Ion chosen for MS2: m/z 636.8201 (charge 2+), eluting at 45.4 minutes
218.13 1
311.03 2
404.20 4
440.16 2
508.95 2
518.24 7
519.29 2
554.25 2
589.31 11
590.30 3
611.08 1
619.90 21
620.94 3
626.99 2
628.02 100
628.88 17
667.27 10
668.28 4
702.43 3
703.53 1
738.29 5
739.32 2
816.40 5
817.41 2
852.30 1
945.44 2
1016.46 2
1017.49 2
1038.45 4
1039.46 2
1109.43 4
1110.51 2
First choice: QQAENLANWAK
Chance of being right: 99%
Mods: none
Mass error: -0.2 ppm
Share of listed intensity explained: 80%
Bonds covered: 8 of 10
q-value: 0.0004
Protein match: Single-stranded DNA-binding protein 1 (ssb1, P66850)
Position in protein: 56-66
Protein's organism: Streptococcus agalactiae
Order not fixed by the main ion series: A10-K11
Peak labels: y2 = 218.13 | y3 = 404.20 | y4 = 518.24 | y5 = 589.31 | y6 = 702.43 | y7 = 816.40 | y8 = 945.44 | y9 = 1016.46 | y9^2+ = 508.95 | b3-17 = 311.03 | b4-17 = 440.16 | b5-17 = 554.25 | b6-17 = 667.27 | b7-17 = 738.29 | b9-17 = 1038.45 | b10-17 = 1109.43 | precursor-18^2+ = 628.02 | y4 M+1 = 519.29 | y5 M+1 = 590.30 | b6-17 M+1 = 668.28 | y6 M+1 = 703.53 | b7-17 M+1 = 739.32 | y7 M+1 = 817.41 | b9-17 M+1 = 1039.46 | b10-17 M+1 = 1110.51

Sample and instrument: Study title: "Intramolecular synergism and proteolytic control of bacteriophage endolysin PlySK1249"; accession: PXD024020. The study covers Streptococcus agalactiae FSL S3-026 and Streptococcus dysgalactiae subsp. equisimilis SK1249. The digesting enzyme was trypsin. Fragment m/z values are accurate only to about 0.5.